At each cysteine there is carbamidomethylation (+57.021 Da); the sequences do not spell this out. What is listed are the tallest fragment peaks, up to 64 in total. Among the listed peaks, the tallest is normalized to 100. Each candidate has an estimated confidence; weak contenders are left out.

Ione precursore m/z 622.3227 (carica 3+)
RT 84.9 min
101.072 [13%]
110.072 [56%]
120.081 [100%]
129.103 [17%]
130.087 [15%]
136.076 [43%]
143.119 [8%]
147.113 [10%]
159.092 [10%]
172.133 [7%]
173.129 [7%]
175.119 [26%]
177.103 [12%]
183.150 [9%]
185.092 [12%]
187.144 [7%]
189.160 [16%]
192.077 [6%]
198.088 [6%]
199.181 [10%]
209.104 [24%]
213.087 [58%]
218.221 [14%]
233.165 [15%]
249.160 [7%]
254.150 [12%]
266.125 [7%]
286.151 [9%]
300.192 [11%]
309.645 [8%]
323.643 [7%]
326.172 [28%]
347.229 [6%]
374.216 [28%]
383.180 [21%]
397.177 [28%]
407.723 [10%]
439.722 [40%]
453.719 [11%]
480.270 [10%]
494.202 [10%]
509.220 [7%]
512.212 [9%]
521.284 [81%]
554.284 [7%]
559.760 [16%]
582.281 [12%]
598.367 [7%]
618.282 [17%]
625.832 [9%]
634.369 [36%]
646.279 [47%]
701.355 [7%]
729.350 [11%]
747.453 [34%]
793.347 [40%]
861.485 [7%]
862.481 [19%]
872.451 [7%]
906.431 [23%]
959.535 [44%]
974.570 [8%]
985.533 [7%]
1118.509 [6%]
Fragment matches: 175.119: y1 | 374.216: y3 | 521.284: y4 | 634.369: y5 | 747.453: y6 | 862.481: y7 | 959.535: y8 | 480.270: y8^2 | 509.220: b4 | 646.279: b5 | 323.643: b5^2 | 793.347: b6 | 397.177: b6^2 | 906.431: b7 | 453.719: b7^2 | 1118.509: b9 | 559.760: b9^2 | 286.151: y2-NH3 | 582.281: b5-CH4SO | 729.350: b6-CH4SO | 618.282: a5 | 185.092: int PD-CO | 213.087: int PD | 326.172: int IPD | 101.072: Imm-Q | 110.072: Imm-H | 120.081: Imm-F
Possible identities:
  (-17.03)-QIM(+15.99)HHFIPDLLFAQR, 99%
Mods: cyclisation to pyroglutamate on the N-terminus and oxidation on M3
Chemical formula: C87H129N23O21S
Theoretical neutral mass: 1863.9454 Da
Bond coverage: 10 of 14
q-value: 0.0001
Protein: Paired amphipathic helix protein Sin3a (SIN3A, Q96ST3)
Residues: 814-828
Species: Homo sapiens
Measured neutral mass: 1863.946 Da
Residues whose order the peaks leave open: Q1-H4, A13-Q14

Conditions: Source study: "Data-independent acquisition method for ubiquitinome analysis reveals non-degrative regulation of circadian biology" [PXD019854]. The material is from Homo sapiens. Sample conditions: strain: U2OS; material: cells; treatment: MG132 (proteasome inhibitor); dose: 10 µM; time: 4 h; medium: DMEM with 10% fetal bovine serum; extract: diGly (K-ε-GG) antibody enrichment; fraction: pool P1. Proteolysis was carried out with trypsin. The instrument was Q Exactive, and the fragmentation method was HCD.